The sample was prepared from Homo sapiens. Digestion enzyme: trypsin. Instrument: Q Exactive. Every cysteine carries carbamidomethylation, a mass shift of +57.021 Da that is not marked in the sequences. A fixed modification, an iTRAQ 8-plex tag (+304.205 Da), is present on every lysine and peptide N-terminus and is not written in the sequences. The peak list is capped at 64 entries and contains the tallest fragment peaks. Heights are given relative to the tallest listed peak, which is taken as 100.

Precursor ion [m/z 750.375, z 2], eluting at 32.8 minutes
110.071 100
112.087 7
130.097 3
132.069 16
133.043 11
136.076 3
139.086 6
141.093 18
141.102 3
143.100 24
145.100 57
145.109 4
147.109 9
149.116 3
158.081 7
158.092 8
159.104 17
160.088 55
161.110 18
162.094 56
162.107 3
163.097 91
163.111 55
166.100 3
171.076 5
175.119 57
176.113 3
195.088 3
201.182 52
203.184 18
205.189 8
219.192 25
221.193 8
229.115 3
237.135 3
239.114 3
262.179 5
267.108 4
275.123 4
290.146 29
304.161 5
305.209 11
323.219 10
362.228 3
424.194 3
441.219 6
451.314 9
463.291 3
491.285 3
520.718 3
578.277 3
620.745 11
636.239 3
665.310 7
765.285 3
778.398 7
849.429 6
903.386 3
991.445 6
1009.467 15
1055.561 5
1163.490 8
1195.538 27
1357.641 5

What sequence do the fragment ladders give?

The precursor sits at m/z 750.375 with charge 2+, so the neutral mass is 1498.735 Da.

Stepping through the y ions from the C-terminus, beginning from water plus a proton (19.018):
y1 175.119: +156.101 = R
y2 304.161: +129.042 = E
y3 441.219: +137.058 = H
y4 578.277: +137.058 = H
y5 665.310: +87.033 = S
y6 778.398: +113.088 = L/I
y7 849.429: +71.031 = A
y8 1009.467: +160.038 = C(+57.02)
Gap between the last y ion and the whole peptide (MH+): 490.28 = W with the terminal +304.21

Answer: the peptide is WCALSHHER, with calculated mass 1498.741 Da. Caveat: nothing in these steps tells L from I.

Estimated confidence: 99%
Marked peaks:
* 110.071 = immonium H
* 112.087 = immonium R-NH3
* 133.043 = immonium C(cam)
* 158.092 = y1-NH3
* 175.119 = y1
* 304.161 = y2
* 424.194 = y3-NH3
* 441.219 = y3
* 463.291 = a1
* 491.285 = b1
* 578.277 = y4
* 665.310 = y5
* 778.398 = y6
* 849.429 = y7
* 991.445 = y8-H2O
* 1009.467 = y8